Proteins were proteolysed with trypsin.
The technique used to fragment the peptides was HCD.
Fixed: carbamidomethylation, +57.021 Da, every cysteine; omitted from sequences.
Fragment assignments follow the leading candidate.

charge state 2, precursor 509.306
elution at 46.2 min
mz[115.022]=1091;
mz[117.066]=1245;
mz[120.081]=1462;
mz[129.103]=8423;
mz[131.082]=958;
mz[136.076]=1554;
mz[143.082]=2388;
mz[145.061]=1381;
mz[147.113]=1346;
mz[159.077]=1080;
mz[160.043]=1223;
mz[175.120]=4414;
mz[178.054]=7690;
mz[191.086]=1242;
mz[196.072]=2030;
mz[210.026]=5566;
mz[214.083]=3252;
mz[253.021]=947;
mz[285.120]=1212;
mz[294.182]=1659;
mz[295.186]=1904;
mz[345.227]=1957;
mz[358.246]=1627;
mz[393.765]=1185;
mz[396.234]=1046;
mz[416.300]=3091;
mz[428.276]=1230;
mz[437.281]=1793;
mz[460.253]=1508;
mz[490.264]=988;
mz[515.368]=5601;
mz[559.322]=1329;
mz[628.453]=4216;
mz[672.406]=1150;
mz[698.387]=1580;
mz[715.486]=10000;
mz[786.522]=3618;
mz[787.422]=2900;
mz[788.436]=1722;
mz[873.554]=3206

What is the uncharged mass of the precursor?
It comes to 1016.597 Da, via (m/z − 1.00728) × 2.

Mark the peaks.
175.120  y1
416.300  y3
515.368  y4
628.453  y5
715.486  y6
358.246  y6²⁺
786.522  y7
393.765  y7²⁺
873.554  y8
437.281  y8²⁺
145.061  b2
428.276  y8-H2O²⁺
214.083  b3-H2O
285.120  b4-H2O
117.066  a2
131.082  int(SA-CO)
159.077  int(SA)

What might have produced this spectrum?
GSSASLVLKR [confident]